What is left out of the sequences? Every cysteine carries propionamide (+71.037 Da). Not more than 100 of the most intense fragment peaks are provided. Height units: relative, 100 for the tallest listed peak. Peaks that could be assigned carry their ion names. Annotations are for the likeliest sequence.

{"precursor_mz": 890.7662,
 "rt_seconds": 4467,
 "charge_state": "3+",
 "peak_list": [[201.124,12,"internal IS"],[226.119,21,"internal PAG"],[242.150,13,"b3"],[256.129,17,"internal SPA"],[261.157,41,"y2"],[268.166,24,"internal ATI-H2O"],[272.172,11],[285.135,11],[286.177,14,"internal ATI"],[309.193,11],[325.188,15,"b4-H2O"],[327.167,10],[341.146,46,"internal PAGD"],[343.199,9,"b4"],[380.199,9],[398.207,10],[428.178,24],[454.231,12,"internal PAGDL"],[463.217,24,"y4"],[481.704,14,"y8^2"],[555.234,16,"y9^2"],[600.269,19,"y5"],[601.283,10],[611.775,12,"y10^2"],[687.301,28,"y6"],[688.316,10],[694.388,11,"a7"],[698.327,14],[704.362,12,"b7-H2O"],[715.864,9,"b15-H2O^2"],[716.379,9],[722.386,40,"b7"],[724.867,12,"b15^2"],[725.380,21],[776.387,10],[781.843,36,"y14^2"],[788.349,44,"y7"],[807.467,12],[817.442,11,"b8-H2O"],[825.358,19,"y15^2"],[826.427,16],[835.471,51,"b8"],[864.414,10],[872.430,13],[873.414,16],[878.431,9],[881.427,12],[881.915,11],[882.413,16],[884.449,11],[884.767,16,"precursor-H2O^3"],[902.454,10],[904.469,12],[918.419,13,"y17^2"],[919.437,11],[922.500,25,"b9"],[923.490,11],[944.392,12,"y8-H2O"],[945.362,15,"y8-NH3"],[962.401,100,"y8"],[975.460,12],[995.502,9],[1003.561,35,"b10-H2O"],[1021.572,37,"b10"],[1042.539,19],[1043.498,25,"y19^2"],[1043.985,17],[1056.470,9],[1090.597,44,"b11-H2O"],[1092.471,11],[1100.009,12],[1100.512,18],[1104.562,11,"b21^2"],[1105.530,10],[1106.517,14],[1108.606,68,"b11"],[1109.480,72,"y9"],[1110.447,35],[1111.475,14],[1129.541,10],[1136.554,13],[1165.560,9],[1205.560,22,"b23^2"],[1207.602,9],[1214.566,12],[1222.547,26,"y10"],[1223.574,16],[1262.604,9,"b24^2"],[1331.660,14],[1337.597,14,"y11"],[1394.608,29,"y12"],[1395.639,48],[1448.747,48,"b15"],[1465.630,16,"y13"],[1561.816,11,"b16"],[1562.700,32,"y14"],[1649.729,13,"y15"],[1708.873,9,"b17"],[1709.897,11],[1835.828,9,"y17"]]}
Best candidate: LGATIEHISVSPAGDLFCTSHSDNK 99%
Theoretical neutral mass: 2669.2755 Da | Precursor mass error: +0.5 ppm | Protein's organism: Homo sapiens | Precursor neutral mass: 2669.277 Da | Order taken from the database: L1-A3, I5-E6, S22-D23

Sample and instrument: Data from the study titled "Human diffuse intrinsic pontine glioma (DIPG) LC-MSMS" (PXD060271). Taxonomy: Homo sapiens. Digestion was done with trypsin. MS instrument: Q Exactive HF | fragmentation: HCD.